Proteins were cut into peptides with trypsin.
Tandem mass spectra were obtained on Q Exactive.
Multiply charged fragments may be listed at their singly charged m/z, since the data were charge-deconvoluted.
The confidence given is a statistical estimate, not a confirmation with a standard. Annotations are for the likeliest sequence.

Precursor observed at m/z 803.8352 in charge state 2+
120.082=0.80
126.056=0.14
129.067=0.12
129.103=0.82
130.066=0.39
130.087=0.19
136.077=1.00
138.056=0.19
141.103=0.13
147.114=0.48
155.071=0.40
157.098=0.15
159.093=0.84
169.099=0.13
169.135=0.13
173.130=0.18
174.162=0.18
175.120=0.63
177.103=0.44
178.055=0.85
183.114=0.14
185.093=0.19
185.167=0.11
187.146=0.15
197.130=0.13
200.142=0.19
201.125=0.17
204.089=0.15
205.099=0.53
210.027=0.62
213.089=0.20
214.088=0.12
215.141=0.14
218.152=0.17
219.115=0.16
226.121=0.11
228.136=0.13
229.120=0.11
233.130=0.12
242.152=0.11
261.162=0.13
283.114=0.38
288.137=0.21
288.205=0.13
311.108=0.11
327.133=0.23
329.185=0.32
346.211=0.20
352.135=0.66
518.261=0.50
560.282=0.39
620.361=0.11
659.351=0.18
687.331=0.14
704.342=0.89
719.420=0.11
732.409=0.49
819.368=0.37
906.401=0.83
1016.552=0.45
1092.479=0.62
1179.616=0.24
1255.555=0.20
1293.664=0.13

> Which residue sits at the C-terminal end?
K, lysine.

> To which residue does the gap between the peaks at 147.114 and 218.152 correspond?
The step is 71.038; alanine (A) has residue mass 71.037 and matches it.

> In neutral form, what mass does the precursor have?
1605.656 Da, i.e. (m/z − 1.00728) × 2.

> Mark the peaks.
{"y1": 147.114, "y2": 218.152, "y3": 346.211, "y5": 518.261, "y6": 704.342, "y7": 819.368, "y8": 906.401, "y9": 1092.479, "y10": 1255.555, "b2": 205.099, "b3": 352.135, "y1-H2O": 129.103, "y1-NH3": 130.087, "y2-H2O": 200.142, "y2-NH3": 201.125, "y3-NH3": 329.185, "b3-CH4SO": 288.137, "a2": 177.103, "internal M(+15.99)Y-CO": 283.114, "internal M(+15.99)Y": 311.108, "immonium F": 120.082, "immonium Y": 136.077, "immonium W": 159.093}

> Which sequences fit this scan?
{"GFM(+15.99)YWSDWGDQAK": "99%"}